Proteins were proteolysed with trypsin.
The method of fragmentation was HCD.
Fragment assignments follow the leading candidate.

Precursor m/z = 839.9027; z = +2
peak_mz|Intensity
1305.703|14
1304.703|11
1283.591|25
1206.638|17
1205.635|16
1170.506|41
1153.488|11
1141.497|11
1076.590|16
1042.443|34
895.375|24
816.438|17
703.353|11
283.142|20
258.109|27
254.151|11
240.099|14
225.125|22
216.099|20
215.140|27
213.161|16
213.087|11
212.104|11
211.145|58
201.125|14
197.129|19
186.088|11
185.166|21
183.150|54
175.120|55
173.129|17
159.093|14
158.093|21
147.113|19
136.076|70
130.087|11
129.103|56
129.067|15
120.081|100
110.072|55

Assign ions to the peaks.
mz,ion
120.081,imm(F)
158.093,a(2)
159.093,imm(W)
175.120,y(1)
186.088,b(2)
283.142,b(3)
895.375,y(8)
1042.443,y(9)
1153.488,y(10)-NH3
1170.506,y(10)
1283.591,y(11)

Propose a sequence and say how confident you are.
NAPLIQFSSWMGGDR
Posterior probability: 99%

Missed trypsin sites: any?
Missed cleavages: none.